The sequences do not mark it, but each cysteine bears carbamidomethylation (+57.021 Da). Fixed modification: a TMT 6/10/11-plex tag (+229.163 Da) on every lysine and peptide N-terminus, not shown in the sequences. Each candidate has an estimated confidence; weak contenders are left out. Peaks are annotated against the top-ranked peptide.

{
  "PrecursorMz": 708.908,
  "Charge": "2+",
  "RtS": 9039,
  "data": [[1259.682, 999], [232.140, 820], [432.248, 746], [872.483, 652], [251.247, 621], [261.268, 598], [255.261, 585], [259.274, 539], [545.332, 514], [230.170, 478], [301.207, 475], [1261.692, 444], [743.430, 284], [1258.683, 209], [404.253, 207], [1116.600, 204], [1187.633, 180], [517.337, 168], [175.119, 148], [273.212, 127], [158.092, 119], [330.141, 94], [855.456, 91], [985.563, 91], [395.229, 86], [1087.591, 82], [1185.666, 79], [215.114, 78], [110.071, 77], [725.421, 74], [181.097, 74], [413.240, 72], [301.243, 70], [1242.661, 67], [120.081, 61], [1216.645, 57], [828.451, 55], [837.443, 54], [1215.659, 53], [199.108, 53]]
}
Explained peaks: 175.119 = y1 | 232.140 = y2 | 872.483 = y8 | 985.563 = y9 | 1116.600 = y10 | 301.207 = b1 | 432.248 = b2 | 545.332 = b3 | 743.430 = b5 | 1185.666 = b9 | 158.092 = y1-NH3 | 215.114 = y2-NH3 | 330.141 = y3-NH3 | 855.456 = y8-NH3 | 725.421 = b5-H2O | 273.212 = a1 | 404.253 = a2 | 517.337 = a3 | 181.097 = internal PT-H2O | 199.108 = internal PT | 413.240 = internal PTLT | 230.170 = intact tag
Ranking:
1. AMIPTLTLDGR [very strong]
Formula: C59[13C]4H110N15[15N]O18S; Monoisotopic mass: 1415.8009 Da; Share of listed intensity explained: 54%; Cleavages seen: 6 of 10; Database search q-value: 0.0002; Source protein: Protein quaking (MGAL_10B065331, A0A8B6EVJ5); Taxon: Mytilus galloprovincialis; Precursor neutral mass: 1415.801 Da; Order taken from the database: P4-T5, L6-D9

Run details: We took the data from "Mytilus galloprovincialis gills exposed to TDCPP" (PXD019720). This sample is of Mytilus galloprovincialis origin. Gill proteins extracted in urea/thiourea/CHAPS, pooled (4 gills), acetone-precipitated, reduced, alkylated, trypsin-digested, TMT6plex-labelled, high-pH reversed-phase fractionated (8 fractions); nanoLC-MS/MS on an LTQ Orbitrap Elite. Conditions of this sample: run type: fraction series; material: gills; mixed conditions: control, solvent control (acetone) and TDCPP 10 µg/L at 7 and 28 days; extract: high pH reversed-phase peptide fraction; fraction: fraction 7. Enzymatic digestion was performed using trypsin. The data come from LTQ Orbitrap Elite.